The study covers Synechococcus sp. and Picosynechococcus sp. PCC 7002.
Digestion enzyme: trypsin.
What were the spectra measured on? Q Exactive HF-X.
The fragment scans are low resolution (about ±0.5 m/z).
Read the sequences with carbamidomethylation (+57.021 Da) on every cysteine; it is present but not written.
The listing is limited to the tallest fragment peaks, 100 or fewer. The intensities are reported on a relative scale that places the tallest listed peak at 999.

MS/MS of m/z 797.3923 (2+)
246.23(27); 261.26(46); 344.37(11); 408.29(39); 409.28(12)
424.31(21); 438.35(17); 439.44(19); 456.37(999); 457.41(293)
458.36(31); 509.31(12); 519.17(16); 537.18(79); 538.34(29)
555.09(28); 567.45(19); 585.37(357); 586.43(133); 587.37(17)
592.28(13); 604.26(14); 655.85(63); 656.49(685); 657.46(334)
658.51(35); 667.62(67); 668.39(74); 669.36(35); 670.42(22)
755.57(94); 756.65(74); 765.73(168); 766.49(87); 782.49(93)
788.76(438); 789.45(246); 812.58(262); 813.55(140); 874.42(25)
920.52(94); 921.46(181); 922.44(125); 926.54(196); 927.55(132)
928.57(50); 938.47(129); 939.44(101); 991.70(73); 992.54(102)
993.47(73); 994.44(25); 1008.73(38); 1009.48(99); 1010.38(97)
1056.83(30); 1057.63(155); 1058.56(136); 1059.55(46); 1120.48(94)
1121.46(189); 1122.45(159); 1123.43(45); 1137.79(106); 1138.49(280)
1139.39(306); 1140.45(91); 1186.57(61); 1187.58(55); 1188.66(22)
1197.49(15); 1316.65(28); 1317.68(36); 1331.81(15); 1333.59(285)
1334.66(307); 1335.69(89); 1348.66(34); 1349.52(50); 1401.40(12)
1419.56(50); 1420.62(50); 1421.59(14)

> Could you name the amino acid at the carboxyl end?
Arginine, R.

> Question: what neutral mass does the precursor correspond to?
It is 1592.770 Da, since (m/z − 1.00728) × 2 gives that value.

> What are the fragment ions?
246.23 → y2
456.37 → y4
585.37 → y5
656.49 → y6
755.57 → y7
812.58 → y8
926.54 → y9
1057.63 → y10
1186.57 → y11
1333.59 → y12
667.62 → y12^2
261.26 → b2
408.29 → b3
537.18 → b4
668.39 → b5
782.49 → b6
938.47 → b8
1009.48 → b9
1138.49 → b10
1348.66 → b12
438.35 → y4-18
1316.65 → y12-17
920.52 → b8-18
921.46 → b8-17
992.54 → b9-17
1120.48 → b10-18
1121.46 → b10-17
788.76 → p-18^2
409.28 → b3 M+1
457.41 → y4 M+1
538.34 → b4 M+1
586.43 → y5 M+1
657.46 → y6 M+1
669.36 → b5 M+1
813.55 → y8 M+1
922.44 → b8-17 M+1
927.55 → y9 M+1
993.47 → b9-17 M+1
1122.45 → b10-17 M+1
1187.58 → y11 M+1

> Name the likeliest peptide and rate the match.
1) IM[Oxidation]FEMNGVAEPIAR: 99%

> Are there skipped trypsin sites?
No.

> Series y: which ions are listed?
y2, y4, y5, y6, y7, y8, y9, y10, y11 and y12.

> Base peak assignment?
The annotation at m/z 456.37 is y4, which stands for the last 4 residues (PIAR), charge 1+.